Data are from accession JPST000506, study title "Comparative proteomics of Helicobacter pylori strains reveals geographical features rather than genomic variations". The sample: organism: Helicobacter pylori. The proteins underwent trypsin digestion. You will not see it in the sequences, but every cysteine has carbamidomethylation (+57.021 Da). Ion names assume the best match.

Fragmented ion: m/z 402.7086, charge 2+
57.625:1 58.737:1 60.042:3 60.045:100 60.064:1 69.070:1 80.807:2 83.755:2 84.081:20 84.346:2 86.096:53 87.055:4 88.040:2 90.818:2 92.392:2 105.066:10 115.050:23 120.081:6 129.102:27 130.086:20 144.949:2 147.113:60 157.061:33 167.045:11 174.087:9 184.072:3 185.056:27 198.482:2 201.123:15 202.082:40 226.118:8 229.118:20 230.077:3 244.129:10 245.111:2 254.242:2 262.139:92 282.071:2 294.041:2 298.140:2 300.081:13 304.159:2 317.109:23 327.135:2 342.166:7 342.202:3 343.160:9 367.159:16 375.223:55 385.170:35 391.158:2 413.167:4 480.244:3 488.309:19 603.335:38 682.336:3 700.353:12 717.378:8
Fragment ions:
* 147.113 = y1+
* 262.139 = y2+
* 375.223 = y3+
* 488.309 = y4+
* 603.335 = y5+
* 717.378 = y6+
* 202.082 = b2+
* 317.109 = b3+
* 129.102 = y1-H2O+
* 130.086 = y1-NH3+
* 244.129 = y2-H2O+
* 245.111 = y2-NH3+
* 700.353 = y6-NH3+
* 184.072 = b2-H2O+
* 185.056 = b2-NH3+
* 300.081 = b3-NH3+
* 413.167 = b4-NH3+
* 60.045 = a1+
* 174.087 = a2+
* 201.123 = int(DL-CO)
* 229.118 = int(DL)
* 230.077 = int(ND)
* 342.202 = int(DLI)
* 343.160 = int(NDL)
* 84.081 = Imm-K-NH3
* 86.096 = Imm-L/I
* 87.055 = Imm-N
* 88.040 = Imm-D
Best match: SNDLIDK - 99%
Mods: none
Molecular formula: C33H57N9O14
Monoisotopic mass: 803.4025 Da
Precursor mass error: +0.2 ppm
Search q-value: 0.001
Neutral mass: 803.403 Da